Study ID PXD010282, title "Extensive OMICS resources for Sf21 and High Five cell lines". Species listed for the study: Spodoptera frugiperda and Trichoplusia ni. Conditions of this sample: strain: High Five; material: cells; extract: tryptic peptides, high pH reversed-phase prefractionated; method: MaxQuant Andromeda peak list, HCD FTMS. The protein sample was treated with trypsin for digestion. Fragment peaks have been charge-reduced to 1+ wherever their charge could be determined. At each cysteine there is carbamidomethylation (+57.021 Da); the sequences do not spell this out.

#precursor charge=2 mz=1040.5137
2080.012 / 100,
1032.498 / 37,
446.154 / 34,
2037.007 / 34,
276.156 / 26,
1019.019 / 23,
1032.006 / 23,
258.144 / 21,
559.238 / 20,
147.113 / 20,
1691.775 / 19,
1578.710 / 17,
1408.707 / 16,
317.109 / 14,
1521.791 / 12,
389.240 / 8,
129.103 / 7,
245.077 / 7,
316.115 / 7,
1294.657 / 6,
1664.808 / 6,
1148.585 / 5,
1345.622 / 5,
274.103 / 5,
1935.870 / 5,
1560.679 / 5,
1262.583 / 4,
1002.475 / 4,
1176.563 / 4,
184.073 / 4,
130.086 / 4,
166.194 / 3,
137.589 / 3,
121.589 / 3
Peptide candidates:
1. [+43.0058]-SADELLNFSRGEESLLEK 90%
Precursor mass error: +0.4 ppm | Explained intensity: 74% | Bonds covered: 10 of 17 | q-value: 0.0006 | Protein: T-complex protein 1 subunit theta (LOC113498305, A0A7E5W0E1) | Location: 261-278 | Protein's organism: Trichoplusia ni | Residues whose order the peaks leave open: S1-D3, F8-R10, G11-S14
Fragment assignments: 129.103 = y1-H2O; 130.086 = y1-NH3; 147.113 = y1; 184.073 = b2-H2O; 245.077 = int DE; 258.144 = y2-H2O; 276.156 = y2; 316.115 = int ADE; 317.109 = b3; 389.240 = y3; 446.154 = b4; 559.238 = b5; 1032.006 = precursor-NH3 2+; 1176.563 = b10; 1294.657 = y11; 1345.622 = b12-NH3; 1408.707 = y12; 1521.791 = y13; 1560.679 = b14-H2O; 1578.710 = b14; 1691.775 = b15; 2080.012 = precursor